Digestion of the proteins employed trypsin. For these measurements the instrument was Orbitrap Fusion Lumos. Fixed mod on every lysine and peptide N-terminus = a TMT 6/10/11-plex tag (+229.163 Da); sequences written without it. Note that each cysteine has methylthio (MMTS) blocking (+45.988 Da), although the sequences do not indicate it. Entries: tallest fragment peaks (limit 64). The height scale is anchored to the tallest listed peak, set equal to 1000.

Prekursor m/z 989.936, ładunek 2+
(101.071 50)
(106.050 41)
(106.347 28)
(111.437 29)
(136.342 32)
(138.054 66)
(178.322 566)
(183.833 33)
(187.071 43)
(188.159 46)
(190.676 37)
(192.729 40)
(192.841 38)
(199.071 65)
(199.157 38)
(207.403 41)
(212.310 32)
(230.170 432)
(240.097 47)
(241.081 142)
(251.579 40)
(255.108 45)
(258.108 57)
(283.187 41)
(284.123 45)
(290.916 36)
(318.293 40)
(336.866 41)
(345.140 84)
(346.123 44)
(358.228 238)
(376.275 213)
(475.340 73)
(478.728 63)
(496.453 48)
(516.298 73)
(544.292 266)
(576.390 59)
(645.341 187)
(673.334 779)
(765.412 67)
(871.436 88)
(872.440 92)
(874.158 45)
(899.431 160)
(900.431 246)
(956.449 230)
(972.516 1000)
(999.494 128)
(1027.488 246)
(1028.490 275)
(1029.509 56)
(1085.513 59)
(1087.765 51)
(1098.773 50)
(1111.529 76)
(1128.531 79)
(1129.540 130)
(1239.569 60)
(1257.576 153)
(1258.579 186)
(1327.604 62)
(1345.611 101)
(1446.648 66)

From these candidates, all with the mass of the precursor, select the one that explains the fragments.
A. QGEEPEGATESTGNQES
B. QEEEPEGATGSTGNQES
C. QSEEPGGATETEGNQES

Select A (QGEEPEGATESTGNQES).

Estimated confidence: 0.99
Peak labels: b4 (673.33), cleaved tag (230.17), b8 isotope (1028.49), b3 (544.29), b8 (1027.49), b1 (358.23), b7 (956.45), a4 (645.34), b10 isotope (1258.58), b6 (899.43), b10 (1257.58), a8 (999.49), a6 isotope (872.44), a6 (871.44), y3-H2O (345.14), b9 (1128.53), a3 (516.30), b10-H2O (1239.57), internal EGA (258.11), imm(Q) (101.07), internal EGA-H2O (240.10), internal PEG (284.12), y3-NH3 (346.12), y1 (106.05)